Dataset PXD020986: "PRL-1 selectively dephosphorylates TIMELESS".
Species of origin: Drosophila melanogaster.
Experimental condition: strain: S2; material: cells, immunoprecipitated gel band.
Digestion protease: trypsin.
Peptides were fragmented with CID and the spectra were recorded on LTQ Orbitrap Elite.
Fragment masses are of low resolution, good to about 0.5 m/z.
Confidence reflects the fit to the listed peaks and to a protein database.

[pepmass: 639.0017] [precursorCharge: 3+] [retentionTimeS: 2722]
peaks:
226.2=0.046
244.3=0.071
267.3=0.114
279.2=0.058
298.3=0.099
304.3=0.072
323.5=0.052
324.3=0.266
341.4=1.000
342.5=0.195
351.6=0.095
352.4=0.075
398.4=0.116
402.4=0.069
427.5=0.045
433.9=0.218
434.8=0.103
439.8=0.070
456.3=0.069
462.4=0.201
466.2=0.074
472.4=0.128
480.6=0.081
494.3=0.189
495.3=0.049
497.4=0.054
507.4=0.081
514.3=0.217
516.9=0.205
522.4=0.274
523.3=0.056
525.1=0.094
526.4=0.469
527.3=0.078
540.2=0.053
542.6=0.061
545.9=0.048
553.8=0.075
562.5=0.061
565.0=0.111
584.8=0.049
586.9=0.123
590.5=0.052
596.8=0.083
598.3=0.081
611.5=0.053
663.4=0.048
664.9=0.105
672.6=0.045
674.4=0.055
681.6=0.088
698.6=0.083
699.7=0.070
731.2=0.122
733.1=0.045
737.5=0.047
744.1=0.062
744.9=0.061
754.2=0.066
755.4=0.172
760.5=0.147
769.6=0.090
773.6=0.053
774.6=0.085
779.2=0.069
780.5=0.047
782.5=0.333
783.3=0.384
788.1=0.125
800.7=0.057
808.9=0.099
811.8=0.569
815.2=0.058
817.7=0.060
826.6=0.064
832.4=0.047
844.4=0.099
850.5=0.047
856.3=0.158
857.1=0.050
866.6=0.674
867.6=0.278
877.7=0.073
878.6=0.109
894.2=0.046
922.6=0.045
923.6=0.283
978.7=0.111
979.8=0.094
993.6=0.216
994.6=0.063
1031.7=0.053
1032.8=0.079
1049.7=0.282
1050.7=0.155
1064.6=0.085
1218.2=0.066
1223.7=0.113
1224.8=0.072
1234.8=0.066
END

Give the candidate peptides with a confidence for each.
(+57.02)-FFNSKPVTAPAELDPPK [probable]

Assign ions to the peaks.
244.3 y2, 324.3 a2 or y3-NH3, 341.4 y3, 433.9 y8²⁺, 456.3 y4, 522.4 y15³⁺, 565.0 b10-H2O²⁺, 663.4 b5-H2O, 664.9 b12-H2O²⁺, 698.6 y6, 760.5 b6-H2O, 769.6 y7, 782.5 y15²⁺, 788.1 b14²⁺, 856.3 y16²⁺, 866.6 y8, 867.6 y8 13C, 877.7 b7, 978.7 b8, 1031.7 b9-H2O, 1049.7 b9, 1050.7 b9 13C, 1234.8 y12

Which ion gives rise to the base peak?
The identity of the m/z 341.4 peak is y3: the last 3 residues (PPK), charge 1+.